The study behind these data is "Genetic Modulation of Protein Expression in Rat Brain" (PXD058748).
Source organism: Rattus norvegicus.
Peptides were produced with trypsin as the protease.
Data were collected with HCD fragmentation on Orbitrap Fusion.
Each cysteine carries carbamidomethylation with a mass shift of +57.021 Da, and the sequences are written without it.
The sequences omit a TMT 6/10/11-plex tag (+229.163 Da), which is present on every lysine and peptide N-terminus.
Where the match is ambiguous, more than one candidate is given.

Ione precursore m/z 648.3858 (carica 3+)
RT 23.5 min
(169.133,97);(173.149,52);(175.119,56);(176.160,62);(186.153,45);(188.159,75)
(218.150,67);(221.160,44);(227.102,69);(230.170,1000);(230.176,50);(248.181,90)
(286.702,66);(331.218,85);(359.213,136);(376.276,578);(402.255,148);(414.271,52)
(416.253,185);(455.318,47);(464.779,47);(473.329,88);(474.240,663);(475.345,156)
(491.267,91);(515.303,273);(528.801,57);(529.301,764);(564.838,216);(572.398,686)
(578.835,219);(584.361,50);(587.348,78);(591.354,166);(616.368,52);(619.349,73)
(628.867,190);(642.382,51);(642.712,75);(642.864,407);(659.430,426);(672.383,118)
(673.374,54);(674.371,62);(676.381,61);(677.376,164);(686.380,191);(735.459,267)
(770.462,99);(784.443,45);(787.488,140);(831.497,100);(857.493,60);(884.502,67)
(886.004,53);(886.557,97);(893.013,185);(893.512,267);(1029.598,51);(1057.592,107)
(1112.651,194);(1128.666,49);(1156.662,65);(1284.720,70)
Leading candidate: EDKPEVQSPVK (confident)
Mods: only the fixed ones; Error: +0.6 ppm; Protein match: (E3-independent) E2 ubiquitin-conjugating enzyme (Ube2o, A0A8I6A0W6); Residues: 889-899; Measured neutral mass: 1942.136 Da; Order not shown by the fragments: none
Matched peaks: 230.17 tag ion; 529.30 b5(2+); 572.40 y3; 474.24 b2; 376.28 y1; 659.43 y4; 642.86 b7(2+); 735.46 y9(2+); 578.84 b6(2+); 1112.65 y8; 686.38 b8(2+); 416.25 b3(2+); 677.38 b8-H2O(2+); 475.35 y2; 787.49 y5; 359.21 b1; 1057.59 b5; 831.50 b3; 770.46 y5-NH3; 886.56 y6; 331.22 a1; 642.71 p-NH3(3+); 1284.72 b7; 227.10 int PE; 286.70 y3(2+); 1156.66 b6; 642.38 p-H2O(3+); 1029.60 a5; 584.36 int KPE; 1128.67 a6; 464.78 b4(2+); 455.32 int KP; 784.44 b10(2+)